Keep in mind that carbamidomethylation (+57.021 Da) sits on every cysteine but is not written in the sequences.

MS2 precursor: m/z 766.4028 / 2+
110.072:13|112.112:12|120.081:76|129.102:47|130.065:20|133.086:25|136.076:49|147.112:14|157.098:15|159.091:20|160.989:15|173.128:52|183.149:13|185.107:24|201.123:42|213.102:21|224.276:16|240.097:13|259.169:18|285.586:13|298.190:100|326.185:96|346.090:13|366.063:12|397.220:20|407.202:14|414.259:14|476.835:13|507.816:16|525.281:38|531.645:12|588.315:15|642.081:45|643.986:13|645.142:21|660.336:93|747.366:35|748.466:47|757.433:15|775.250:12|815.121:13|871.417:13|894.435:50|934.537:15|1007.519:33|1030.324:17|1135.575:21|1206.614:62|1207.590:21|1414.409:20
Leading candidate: (+26)-LWAQLFSPGVEMK, high, 85%
Modified residues: an acetaldehyde adduct on the N-terminus; Theoretical neutral mass: 1530.7905 Da; Precursor mass error: +0.4 ppm; Matched intensity: 51%; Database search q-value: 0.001; Protein match: KIAA2013 (KIAA2013, A0A8C0NXH3); Protein's organism: Canis lupus; Order not shown by the fragments: L1-W2, P8-M12
Labelled peaks: a1 112.11, immonium F 120.08, y1-H2O 129.10, y1 147.11, int GV 157.10, immonium W 159.09, a2 298.19, b2 326.19, b3 397.22, b4 525.28, y6 660.34, y7 747.37, y8 894.44, y9 1007.52, y10 1135.58, y11 1206.61

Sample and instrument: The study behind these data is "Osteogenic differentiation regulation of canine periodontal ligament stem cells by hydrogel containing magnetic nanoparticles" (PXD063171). Sample source (organism): Canis lupus lupus. Experimental condition: material: periodontal ligament stem cells. For digestion, trypsin was used. Tandem mass spectra were obtained on Q Exactive.